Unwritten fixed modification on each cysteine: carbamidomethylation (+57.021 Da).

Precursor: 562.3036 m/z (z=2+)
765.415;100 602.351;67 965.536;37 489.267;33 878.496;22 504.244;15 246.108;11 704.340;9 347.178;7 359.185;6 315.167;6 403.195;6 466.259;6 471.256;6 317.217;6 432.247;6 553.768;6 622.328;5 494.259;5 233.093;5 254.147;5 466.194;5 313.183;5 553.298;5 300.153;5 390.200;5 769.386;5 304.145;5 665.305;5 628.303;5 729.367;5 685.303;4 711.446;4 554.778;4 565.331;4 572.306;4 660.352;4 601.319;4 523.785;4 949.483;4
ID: SASLYIGN(deam)GIK
Match confidence: 0.98
Modified residues: deamidation on N8 | Chemical formula: C50H82N12O17 | Precursor error: +0.5 ppm | Intensity explained: 66% | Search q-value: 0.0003 | Observed mass: 1122.593 Da
Fragment assignments: 246.108 (b3), 317.217 (y3), 432.247 (y4), 489.267 (y5), 504.244 (b5-H2O), 553.298 (precursor-H2O^2), 602.351 (y6), 765.415 (y7), 878.496 (y8), 965.536 (y9)

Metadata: The sample derives from Flavobacterium johnsoniae. Experimental condition: medium: CYE medium. Enzyme: trypsin. The measurements were made on timsTOF Pro.